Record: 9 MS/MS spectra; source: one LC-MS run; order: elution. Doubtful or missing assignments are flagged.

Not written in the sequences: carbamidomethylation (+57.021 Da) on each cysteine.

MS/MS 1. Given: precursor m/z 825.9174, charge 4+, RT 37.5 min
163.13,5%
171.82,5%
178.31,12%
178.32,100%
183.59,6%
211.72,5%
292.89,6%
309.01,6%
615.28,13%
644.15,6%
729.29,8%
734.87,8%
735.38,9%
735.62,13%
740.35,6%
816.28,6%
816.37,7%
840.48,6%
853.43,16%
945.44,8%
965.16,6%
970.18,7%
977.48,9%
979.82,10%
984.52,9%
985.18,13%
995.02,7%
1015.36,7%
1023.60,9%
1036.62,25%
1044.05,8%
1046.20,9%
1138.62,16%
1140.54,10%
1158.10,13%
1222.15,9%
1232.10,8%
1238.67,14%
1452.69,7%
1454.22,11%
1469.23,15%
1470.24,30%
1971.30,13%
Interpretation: SPVPEGVRLADGPGHCKGRVEVKHQNQWY
Confidence: 90%
Molecular formula: C144H222N46O42S
Monoisotopic mass: 3299.6370 Da
Explained intensity: 20%
Taxon: Homo sapiens
Fragment matches:
1232.10,z21++
1452.69,z25++
735.38,b15++
1023.60,c10
1138.62,c11
1044.05,c20++
1158.10,c22++
1222.15,c23++
1046.20,c28+++
734.87,y11-H2O++
977.48,b19-NH3++

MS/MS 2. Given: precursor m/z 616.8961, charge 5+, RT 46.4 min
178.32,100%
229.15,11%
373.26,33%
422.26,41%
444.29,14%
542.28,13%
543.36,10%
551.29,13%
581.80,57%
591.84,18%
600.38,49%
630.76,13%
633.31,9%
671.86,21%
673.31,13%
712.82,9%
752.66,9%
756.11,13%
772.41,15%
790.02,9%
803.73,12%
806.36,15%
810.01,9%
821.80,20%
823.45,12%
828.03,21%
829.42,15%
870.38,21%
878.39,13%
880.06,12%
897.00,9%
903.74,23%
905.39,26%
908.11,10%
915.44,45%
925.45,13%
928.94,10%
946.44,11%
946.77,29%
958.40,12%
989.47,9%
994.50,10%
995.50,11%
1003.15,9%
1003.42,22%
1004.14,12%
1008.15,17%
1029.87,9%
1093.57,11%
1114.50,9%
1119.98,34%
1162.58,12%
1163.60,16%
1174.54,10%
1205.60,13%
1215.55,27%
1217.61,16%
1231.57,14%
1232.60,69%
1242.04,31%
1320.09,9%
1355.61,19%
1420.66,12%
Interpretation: INKAVGDKLPECEADDGCPKPPEIAHGY
Confidence: 90%
Molecular formula: C132H206N36O45S2
Monoisotopic mass: 3079.4379 Da
Explained intensity: 41%
Taxon: Homo sapiens
Fragment matches:
878.39,y16++
958.40,y17++
673.31,z6
995.50,z9
712.82,z13++
870.38,z16++
1119.98,z20++
828.03,z22+++
880.06,z24+++
903.74,z25+++
946.44,z26+++
373.26,c3
444.29,c4
543.36,c5
600.38,c6
422.26,c8++
591.84,c11++
671.86,c12++
829.42,c15++
915.44,c17++
803.73,c22+++
908.11,c25+++
994.50,y9-NH3
1093.57,z10+H
946.77,z26+++ isotope

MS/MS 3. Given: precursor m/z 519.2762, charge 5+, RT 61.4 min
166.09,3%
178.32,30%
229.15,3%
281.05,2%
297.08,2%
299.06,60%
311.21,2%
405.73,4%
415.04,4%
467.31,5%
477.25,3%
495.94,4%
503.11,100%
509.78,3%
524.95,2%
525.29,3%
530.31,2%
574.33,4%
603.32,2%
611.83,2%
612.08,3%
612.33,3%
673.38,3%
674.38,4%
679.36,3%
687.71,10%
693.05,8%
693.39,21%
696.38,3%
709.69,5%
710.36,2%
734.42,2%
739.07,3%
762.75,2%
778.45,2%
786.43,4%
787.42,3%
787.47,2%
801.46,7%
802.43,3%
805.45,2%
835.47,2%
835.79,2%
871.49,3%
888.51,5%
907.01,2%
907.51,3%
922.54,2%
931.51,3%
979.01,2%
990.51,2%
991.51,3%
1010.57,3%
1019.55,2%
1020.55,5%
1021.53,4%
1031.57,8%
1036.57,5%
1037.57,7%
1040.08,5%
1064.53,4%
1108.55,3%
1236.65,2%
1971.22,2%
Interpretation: VPPRDGFFGNPRKSKLICQATGF
Confidence: 90%
Molecular formula: C117H182N34O31S
Monoisotopic mass: 2591.3431 Da
Explained intensity: 15%
Fragment matches:
166.09,y1
1021.53,z9
1108.55,z10
1236.65,z11
802.43,z14++
603.32,z16+++
709.69,z19+++
311.21,c3
467.31,c4
786.43,c7
990.51,c9
679.36,c12++
495.94,c13+++
524.95,c14+++
907.51,c16++
696.38,c18+++
739.07,c19+++
762.75,c20+++
525.29,c14+++ isotope
991.51,c9 isotope

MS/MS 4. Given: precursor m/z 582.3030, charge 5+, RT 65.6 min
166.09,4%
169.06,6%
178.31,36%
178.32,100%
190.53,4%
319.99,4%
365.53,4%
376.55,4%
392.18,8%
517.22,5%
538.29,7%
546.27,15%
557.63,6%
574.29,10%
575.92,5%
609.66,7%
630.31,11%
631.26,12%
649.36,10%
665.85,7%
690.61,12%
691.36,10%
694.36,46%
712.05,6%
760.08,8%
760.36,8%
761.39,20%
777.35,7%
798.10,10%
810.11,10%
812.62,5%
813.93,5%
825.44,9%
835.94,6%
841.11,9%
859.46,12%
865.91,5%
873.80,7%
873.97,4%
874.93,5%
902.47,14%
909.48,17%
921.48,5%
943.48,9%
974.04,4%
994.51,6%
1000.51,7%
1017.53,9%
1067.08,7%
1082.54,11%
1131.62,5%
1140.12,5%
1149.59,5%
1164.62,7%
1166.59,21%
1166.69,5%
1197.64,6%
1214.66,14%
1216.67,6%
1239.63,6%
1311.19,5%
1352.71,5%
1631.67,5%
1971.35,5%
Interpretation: EGSTCPKWKAPKSPVGVQPILNEHTF
Confidence: 99%
Molecular formula: C131H203N35O38S
Monoisotopic mass: 2906.4749 Da
Explained intensity: 41%
Taxon: Homo sapiens
Fragment matches:
166.09,y1
760.36,y6
517.22,z4
631.26,z5
1082.54,z9
761.39,z14++
825.44,z15++
873.97,z16++
909.48,z17++
649.36,z18+++
902.47,z24+++
921.48,z25+++
392.18,c4
777.35,c7
546.27,c9++
630.31,c11++
694.36,c12++
835.94,c15++
557.63,c15+++
609.66,c17+++
760.08,c21+++
798.10,c22+++
841.11,c23+++
1352.71,y24-NH3++
1239.63,z11+H
169.06,b2-H2O

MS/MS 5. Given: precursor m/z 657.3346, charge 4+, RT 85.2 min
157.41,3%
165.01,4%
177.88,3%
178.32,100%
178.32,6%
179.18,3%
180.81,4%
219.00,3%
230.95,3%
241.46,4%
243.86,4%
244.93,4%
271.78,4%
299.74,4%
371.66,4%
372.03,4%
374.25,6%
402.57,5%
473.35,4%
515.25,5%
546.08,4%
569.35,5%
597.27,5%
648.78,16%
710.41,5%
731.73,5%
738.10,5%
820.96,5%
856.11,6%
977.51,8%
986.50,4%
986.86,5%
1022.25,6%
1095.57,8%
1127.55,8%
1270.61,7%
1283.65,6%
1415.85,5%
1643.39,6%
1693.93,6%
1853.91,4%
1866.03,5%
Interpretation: unassigned

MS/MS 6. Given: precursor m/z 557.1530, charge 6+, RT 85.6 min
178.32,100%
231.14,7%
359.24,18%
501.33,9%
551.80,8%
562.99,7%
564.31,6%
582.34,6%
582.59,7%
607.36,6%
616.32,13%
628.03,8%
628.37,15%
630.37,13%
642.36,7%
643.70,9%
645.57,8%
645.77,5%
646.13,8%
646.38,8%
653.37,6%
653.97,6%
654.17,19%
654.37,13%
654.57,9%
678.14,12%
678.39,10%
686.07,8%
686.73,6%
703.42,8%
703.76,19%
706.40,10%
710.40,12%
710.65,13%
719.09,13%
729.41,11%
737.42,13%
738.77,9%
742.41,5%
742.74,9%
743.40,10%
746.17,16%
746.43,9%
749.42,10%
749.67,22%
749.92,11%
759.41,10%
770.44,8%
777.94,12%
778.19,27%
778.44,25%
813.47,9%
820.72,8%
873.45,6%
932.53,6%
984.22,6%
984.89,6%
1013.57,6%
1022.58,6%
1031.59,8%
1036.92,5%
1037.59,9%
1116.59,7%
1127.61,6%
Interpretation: VNKEIQNAVNGVKQIKTLIEKTNEERKTL
Confidence: 99%
Molecular formula: C144H253N43O47
Monoisotopic mass: 3336.8729 Da
Explained intensity: 32%
Taxon: Homo sapiens
Fragment matches:
737.42,y12++
501.33,z4
630.37,z5
759.41,z6
873.45,z7
551.80,z9++
616.32,z10++
562.99,z14+++
686.07,z17+++
719.09,z18+++
1036.92,z27+++
231.14,c2
359.24,c3
1013.57,c9
1127.61,c10
564.31,c10++
642.36,c12++
706.40,c13++
770.44,c14++
628.03,c17+++
703.42,c19+++
746.43,c20+++
628.37,c17+++ isotope
703.76,c19+++ isotope

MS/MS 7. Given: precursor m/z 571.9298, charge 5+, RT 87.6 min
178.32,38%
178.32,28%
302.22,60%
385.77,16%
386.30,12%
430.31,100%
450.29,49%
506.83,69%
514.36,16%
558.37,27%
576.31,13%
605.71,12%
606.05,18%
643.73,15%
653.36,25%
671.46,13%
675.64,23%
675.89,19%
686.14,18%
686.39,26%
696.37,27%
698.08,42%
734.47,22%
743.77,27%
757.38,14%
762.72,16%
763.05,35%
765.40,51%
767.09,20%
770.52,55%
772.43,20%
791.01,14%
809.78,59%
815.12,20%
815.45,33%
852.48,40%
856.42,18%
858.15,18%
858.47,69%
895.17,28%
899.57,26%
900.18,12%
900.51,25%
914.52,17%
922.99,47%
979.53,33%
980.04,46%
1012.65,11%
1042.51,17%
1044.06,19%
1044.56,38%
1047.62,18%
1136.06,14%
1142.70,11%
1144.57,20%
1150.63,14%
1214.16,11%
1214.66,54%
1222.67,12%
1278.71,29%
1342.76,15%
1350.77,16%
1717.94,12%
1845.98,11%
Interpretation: VGKKQLVEIEKVVLHPNYHQVDIGL
Confidence: 99%
Molecular formula: C131H215N35O36
Monoisotopic mass: 2854.6069 Da
Explained intensity: 71%
Taxon: Homo sapiens
Fragment matches:
772.43,y20+++
815.12,y21+++
900.51,y23+++
765.40,z7
1042.51,z9
858.47,z15++
922.99,z16++
979.53,z17++
653.36,z17+++
1044.06,z18++
696.37,z18+++
767.09,z20+++
1214.16,z21++
809.78,z21+++
852.48,z22+++
895.17,z23+++
302.22,c3
430.31,c4
558.37,c5
671.46,c6
770.52,c7
385.77,c7++
899.57,c8
450.29,c8++
1012.65,c9
506.83,c9++
734.47,c13++
791.01,c14++
605.71,c16+++
643.73,c17+++
698.08,c18+++
743.77,c19+++
1342.76,c23++
914.52,c24+++
1845.98,z16+H
606.05,c16+++ isotope
815.45,y21+++ isotope
980.04,z17++ isotope
1044.56,z18++ isotope

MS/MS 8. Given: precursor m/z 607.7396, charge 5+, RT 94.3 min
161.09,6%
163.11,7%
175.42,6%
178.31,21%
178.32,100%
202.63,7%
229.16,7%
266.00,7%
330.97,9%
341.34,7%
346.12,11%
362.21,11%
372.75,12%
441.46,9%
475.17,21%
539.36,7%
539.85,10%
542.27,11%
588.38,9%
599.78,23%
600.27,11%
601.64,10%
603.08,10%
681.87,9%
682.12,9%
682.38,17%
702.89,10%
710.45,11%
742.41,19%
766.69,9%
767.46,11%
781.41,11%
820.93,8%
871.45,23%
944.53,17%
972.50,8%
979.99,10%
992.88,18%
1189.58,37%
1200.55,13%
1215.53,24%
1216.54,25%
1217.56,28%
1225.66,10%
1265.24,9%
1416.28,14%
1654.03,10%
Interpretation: no confident match

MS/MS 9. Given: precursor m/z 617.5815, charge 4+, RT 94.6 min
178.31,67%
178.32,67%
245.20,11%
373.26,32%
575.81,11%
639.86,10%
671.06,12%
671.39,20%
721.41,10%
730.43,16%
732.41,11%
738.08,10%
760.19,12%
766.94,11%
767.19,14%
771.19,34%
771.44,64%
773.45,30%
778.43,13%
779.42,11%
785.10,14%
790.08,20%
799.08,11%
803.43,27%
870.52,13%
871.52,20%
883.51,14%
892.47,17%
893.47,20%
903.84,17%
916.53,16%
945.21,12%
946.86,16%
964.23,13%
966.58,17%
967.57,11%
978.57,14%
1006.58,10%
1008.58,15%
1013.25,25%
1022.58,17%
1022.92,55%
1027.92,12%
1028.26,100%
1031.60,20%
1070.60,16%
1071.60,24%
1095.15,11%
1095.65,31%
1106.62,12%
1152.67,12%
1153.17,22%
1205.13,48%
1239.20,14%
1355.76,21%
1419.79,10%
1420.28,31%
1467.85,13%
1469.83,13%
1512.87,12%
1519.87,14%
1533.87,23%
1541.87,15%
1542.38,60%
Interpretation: no reliable match

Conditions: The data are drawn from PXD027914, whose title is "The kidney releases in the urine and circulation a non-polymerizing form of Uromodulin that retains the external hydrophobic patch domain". Taxonomy: Homo sapiens. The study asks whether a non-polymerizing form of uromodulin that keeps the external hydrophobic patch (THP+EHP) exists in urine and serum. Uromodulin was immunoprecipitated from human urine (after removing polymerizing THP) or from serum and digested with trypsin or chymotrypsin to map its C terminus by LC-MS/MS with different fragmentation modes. The sample was digested using chymotrypsin. Fragmentation technique: EThcD.